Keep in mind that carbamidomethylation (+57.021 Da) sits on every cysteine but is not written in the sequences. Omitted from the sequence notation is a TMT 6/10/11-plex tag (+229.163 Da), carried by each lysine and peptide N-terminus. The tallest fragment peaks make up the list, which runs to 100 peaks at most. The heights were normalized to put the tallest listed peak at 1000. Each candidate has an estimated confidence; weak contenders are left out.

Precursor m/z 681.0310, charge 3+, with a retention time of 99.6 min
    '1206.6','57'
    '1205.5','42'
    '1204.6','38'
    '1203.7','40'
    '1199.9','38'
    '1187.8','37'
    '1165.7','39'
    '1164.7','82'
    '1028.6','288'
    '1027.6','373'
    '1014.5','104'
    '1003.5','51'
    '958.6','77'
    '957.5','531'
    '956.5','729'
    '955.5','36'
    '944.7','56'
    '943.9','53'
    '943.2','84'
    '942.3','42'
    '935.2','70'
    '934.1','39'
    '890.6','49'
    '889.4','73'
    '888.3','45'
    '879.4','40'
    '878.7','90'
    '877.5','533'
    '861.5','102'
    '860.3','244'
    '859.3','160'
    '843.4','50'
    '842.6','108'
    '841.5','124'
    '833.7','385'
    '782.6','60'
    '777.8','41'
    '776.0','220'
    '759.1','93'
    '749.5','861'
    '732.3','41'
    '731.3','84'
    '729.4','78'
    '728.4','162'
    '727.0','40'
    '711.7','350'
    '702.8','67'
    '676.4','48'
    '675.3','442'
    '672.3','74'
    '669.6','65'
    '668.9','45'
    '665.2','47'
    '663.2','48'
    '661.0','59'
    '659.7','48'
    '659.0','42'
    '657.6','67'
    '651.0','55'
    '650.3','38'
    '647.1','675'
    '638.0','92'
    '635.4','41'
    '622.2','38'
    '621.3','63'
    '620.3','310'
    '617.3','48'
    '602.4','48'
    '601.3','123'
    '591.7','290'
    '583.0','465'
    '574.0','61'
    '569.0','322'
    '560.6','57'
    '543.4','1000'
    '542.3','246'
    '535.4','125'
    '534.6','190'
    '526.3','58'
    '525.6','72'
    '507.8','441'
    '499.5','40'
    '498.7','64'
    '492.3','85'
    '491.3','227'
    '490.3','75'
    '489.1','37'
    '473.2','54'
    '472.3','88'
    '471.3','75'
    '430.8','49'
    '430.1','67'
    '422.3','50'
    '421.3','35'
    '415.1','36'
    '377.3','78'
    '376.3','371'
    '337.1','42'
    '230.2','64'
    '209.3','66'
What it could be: {"GALAWLDAHQQ[Deamidated]EDK": 0.98}
Source protein: Heat shock cognate 70 kDa protein (PAPYR_3570, A0ABQ8ULX2)
Location: 580-593
Order not fixed by the main ion series: G1-L3
What each peak is: 376.3 is y1, 377.3 is y1+i, 471.3 is b3, 491.3 is y2, 492.3 is y2+i, 507.8 is y6^2, 542.3 is b4, 543.4 is y7^2, 583.0 is b9^2, 601.3 is y8^2, 620.3 is y3, 621.3 is y3+i, 638.0 is b10-18^2, 647.1 is b10^2, 675.3 is p-18^3, 711.7 is b11^2, 728.4 is b5, 729.4 is b5+i, 731.3 is y4-18, 732.3 is y4-18+i, 749.5 is y4, 776.0 is b12^2, 833.7 is b13^2, 841.5 is b6, 877.5 is y5, 878.7 is y5+i, 956.5 is b7, 957.5 is b7+i, 1014.5 is y6, 1027.6 is b8, 1028.6 is b8+i, 1164.7 is b9, 1165.7 is b9+i

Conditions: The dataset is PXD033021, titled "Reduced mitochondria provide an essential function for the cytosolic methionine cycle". The sample was sourced from Paratrimastix pyriformis. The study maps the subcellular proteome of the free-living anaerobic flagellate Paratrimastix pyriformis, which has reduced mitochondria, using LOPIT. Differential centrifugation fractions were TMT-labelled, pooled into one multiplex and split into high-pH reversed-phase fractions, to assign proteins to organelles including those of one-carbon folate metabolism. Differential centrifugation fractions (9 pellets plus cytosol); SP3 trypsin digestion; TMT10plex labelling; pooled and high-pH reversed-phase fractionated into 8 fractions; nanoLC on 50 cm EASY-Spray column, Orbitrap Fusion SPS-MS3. Conditions of this sample: material: cells; tmt channels: differential centrifugation subcellular fractions (LOPIT). Protease for the digest: trypsin. How were the spectra acquired? On Orbitrap Fusion, using CID. Fragment m/z values are accurate only to about 0.5.